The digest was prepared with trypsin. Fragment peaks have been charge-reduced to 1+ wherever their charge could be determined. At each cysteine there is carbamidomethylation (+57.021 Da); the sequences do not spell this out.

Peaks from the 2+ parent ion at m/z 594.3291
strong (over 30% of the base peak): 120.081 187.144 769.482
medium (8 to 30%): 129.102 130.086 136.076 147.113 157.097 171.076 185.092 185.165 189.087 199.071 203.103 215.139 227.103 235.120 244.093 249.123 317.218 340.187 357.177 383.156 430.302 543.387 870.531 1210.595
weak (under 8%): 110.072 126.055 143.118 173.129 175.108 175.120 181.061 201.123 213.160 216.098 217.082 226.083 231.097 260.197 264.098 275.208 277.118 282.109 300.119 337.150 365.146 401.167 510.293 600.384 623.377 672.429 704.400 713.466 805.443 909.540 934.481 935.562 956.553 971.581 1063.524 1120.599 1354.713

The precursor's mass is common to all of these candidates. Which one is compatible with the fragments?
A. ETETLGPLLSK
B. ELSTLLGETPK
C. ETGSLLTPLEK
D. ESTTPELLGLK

Answer D: ESTTPELLGLK. Matched ions (b and y): 2 for A, 1 for B, 2 for C and 10 for D.

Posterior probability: 99%
Peak assignments: {"129.102": "y1-18", "130.086": "y1-17", "147.113": "y1", "189.087": "a2", "199.071": "b2-18", "217.082": "b2", "260.197": "y2", "300.119": "b3-18", "317.218": "y3", "340.187": "int. PEL", "401.167": "b4-18", "430.302": "y4", "510.293": "int. PELLG", "543.387": "y5", "623.377": "int. PELLGL", "672.429": "y6", "769.482": "y7", "870.531": "y8", "971.581": "y9"}